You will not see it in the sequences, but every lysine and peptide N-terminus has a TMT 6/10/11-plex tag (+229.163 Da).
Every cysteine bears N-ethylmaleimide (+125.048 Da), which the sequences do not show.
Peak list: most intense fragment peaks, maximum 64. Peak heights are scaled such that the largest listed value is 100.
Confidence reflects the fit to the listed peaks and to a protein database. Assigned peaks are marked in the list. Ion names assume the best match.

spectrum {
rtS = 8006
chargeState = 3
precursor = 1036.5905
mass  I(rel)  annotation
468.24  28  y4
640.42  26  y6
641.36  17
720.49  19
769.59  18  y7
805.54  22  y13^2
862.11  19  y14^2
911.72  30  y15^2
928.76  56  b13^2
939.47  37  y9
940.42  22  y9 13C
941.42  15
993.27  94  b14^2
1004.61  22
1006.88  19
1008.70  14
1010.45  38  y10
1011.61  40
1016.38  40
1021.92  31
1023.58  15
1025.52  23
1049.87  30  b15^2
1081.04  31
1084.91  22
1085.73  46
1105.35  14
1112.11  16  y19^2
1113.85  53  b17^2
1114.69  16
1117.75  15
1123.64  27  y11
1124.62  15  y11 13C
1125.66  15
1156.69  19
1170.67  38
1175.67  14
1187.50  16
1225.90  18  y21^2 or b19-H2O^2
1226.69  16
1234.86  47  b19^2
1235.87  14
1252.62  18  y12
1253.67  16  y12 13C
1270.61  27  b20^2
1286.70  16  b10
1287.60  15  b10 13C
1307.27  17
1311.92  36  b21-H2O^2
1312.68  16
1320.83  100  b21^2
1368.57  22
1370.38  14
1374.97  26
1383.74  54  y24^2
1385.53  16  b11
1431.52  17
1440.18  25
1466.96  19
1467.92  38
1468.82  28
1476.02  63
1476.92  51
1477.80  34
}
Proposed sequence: ISNNNNGLTEVLKEIAGLEATPPVR 0.99
Mods: only the fixed ones
Calculated monoisotopic mass: 3106.7392 Da
Matched intensity: 50%
Protein: Inactive tyrosine-protein kinase PEAK1 (Peak1, Q69Z38)
Taxon: Mus musculus
Residues the ladder does not order: S2-N6, G7-E10, P22-R25

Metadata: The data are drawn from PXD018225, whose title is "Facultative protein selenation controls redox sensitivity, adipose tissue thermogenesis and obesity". In terms of species, the sample is from Mus musculus. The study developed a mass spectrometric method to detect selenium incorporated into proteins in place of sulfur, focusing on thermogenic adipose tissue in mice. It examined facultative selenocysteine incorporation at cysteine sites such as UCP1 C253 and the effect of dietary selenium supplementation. Proteolytic enzyme: trypsin. Precursors were fragmented using CID; instrument: LTQ Orbitrap Velos. The fragment scans are low resolution (about ±0.5 m/z).